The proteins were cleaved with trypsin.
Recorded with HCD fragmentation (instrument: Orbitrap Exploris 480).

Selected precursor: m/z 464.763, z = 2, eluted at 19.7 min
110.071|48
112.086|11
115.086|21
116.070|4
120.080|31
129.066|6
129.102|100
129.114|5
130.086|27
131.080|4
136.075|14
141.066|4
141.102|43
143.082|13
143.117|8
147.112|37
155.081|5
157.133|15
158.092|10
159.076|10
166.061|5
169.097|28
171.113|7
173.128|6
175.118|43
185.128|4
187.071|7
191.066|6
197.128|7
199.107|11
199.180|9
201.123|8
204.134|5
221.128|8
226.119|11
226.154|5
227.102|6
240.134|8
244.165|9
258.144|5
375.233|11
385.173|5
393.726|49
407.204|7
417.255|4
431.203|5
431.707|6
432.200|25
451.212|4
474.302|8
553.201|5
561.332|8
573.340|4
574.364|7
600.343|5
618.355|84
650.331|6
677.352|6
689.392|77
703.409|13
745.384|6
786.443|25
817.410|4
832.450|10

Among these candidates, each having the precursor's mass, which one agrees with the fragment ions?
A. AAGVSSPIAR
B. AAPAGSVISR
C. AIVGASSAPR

Best fit: B
Matches among the b and y ions: 4 for A, 10 for B and 2 for C.

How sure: 98%
Interpreted peaks: 175.118 y1; 375.233 y3; 474.302 y4; 561.332 y5; 618.355 y6; 689.392 y7; 786.443 y8; 393.726 y8++; 143.082 b2; 240.134 b3; 158.092 y1-NH3; 600.343 y6-H2O; 115.086 a2; 226.119 int PAG; 112.086 R-NH3 immonium; 129.114 R immonium